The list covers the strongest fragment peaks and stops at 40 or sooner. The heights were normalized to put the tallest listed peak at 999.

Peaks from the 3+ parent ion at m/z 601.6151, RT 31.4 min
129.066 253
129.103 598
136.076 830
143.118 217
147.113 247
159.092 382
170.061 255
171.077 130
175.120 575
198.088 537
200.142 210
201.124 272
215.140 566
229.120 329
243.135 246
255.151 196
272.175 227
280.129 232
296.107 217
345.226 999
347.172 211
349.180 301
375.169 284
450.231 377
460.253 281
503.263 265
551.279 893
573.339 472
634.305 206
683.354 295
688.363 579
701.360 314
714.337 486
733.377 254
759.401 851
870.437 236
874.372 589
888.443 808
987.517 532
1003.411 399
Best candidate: [Formyl]-VAKPGGYVEC[Carbamidomethyl]YTTSSR [probable]
Monoisotopic mass: 1801.8305 Da | Share of listed intensity explained: 33% | Order not fixed by the main ion series: V1-Y7
Annotated peaks: y1+ 175.120, y3+ 349.180, y4+ 450.231, y5+ 551.279, y6+ 714.337, y7+ 874.372, y8+ 1003.411, b7+ 701.360, b7-H2O+ 683.354, internal PGGY 375.169, imm. Y 136.076

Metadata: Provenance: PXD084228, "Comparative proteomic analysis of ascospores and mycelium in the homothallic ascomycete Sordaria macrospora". Material from Sordaria macrospora was analysed. Sample conditions: genotype: wild type; medium: SWG medium. The proteins were cleaved with trypsin. MS/MS on Q Exactive HF, fragmentation by HCD.